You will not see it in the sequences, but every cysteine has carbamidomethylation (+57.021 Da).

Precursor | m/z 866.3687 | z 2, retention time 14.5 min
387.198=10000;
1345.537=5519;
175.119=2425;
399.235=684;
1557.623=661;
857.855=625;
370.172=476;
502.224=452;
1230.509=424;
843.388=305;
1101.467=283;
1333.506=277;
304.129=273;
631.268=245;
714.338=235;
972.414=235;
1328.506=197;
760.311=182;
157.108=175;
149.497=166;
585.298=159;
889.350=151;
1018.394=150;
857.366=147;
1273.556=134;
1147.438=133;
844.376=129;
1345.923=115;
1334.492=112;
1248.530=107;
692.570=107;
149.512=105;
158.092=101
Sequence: RLEGEEEEEEDPDR
Conf.: 99%
Mods: none
Chemical formula: C68H106N20O33
Precursor mass error: -0.2 ppm
Matched intensity: 94%
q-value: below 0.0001
Protein: Chromogranin-A (CHGA, P05059)
Position in protein: 349-362
Protein's organism: Bos taurus
Neutral mass: 1730.723 Da
Order not fixed by the main ion series: R1-E3, G4-E5, P12-D13
Annotation: 157.11 -> y1-H2O, 158.09 -> y1-NH3, 175.12 -> y1, 370.17 -> y3-NH3, 387.20 -> y3, 399.24 -> b3, 502.22 -> y4, 585.30 -> b5, 631.27 -> y5, 714.34 -> b6, 760.31 -> y6, 843.39 -> b7, 857.37 -> prec-H2O²⁺, 857.86 -> prec-NH3²⁺, 889.35 -> y7, 1018.39 -> y8, 1101.47 -> b9, 1147.44 -> y9, 1230.51 -> b10, 1328.51 -> b11-NH3, 1333.51 -> y11, 1345.54 -> b11, 1557.62 -> b13

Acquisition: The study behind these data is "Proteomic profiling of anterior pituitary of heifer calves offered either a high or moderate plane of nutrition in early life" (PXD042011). The sample analysed here came from Bos taurus. Recorded for this sample: material: anterior pituitary; time: 21 weeks of age. Cleaved with trypsin. The measurements used Q Exactive HF as the mass spectrometer and HCD for fragmentation.